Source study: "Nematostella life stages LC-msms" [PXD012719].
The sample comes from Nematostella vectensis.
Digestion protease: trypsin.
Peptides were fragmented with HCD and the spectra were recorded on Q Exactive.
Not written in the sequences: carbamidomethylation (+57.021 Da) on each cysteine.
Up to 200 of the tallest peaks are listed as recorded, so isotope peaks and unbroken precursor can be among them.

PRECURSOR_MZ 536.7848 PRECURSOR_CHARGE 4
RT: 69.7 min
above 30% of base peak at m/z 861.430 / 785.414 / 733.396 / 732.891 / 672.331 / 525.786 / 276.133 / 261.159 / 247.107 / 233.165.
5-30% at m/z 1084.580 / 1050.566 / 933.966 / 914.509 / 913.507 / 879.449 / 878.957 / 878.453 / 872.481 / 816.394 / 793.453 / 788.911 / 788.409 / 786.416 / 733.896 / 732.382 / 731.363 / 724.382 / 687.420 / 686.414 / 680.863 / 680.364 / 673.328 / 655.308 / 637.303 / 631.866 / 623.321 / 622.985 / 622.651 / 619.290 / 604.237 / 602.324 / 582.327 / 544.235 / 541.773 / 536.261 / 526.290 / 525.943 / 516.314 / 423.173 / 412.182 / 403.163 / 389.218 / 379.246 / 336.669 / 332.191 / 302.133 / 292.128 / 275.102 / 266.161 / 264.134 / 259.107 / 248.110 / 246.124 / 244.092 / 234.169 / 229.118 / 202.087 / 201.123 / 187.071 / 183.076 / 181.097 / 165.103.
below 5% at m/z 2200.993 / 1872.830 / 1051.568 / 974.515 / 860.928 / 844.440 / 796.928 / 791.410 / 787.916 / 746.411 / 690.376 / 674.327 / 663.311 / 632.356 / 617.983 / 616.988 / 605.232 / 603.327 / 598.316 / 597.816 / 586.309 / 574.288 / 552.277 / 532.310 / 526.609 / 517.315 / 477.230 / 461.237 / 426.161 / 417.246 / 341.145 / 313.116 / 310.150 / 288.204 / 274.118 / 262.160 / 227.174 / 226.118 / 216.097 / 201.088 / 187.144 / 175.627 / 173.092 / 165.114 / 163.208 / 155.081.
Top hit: IFQYQSDVIHKIPNEANK
Match probability: 0.99
PTMs: none; Calculated monoisotopic mass: 2143.1062 Da; Error: +1.8 ppm; Matched intensity: 57%; Bond coverage: 12 of 17; Termini: one end was not made by the enzyme
Ion assignments:
173.09: internal-EA-CO
183.08: internal-EA-H2O
201.09: internal-EA
216.10: internal-QS
233.17: a2
234.17: a2 M+1
244.09: internal-NE
261.16: b2
262.16: b2 M+1
264.13: internal-QY-CO
266.16: internal-HK
276.13: internal-FQ
292.13: internal-QY
302.13: internal-SDV
332.19: y3
336.67: y6++
341.15: internal-PNE
379.25: internal-IHK
389.22: b3
412.18: internal-PNEA
461.24: y4
525.79: y9++
526.29: y9++ M+1
552.28: b4
582.33: y10++
631.87: y11++
655.31: y6-NH3
663.31: b5-NH3
672.33: y6
673.33: y6 M+1
674.33: y6 M+2
680.36: b11++
680.86: b11++ M+1
724.38: y13-NH3++
732.89: y13++
733.40: y13++ M+1
733.90: y13++ M+2
785.41: y7
786.42: y7 M+1
787.92: y14-H2O++
788.41: y14-NH3++
788.91: y14-NH3++ M+1
796.93: y14++
878.45: y15++
878.96: y15++ M+1
913.51: y8
914.51: y8 M+1
933.97: b16-NH3++
1050.57: y9
1051.57: y9 M+1